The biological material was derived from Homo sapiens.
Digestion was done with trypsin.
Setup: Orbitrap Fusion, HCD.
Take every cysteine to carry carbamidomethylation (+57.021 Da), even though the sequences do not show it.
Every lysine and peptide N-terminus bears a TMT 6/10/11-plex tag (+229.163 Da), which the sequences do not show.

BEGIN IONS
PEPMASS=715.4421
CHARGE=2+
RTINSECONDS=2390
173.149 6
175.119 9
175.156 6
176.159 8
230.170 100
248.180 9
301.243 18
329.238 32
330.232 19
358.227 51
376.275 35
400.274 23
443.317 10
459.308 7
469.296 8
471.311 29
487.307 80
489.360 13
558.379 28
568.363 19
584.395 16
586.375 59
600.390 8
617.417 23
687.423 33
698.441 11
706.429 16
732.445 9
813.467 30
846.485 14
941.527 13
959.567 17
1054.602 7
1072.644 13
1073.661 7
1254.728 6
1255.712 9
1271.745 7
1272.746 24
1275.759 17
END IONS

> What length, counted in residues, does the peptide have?
The peptide has 8 residues.

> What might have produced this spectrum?
QILNDQLK (0.99)

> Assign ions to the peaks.
230.17 tag ion | 330.23 a1+ | 358.23 b1+ | 376.28 y1+ | 443.32 a2+ | 471.31 b2+ | 489.36 y2+ | 584.40 b3+ | 600.39 y3-NH3+ | 617.42 y3+ | 698.44 b4+ | 706.43 prec-H2O++ | 732.45 y4+ | 813.47 b5+ | 846.49 y5+ | 941.53 b6+ | 959.57 y6+ | 1054.60 b7+ | 1072.64 y7+

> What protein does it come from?
Intersectin-1 (ITSN1, Q15811), residues 546 to 553.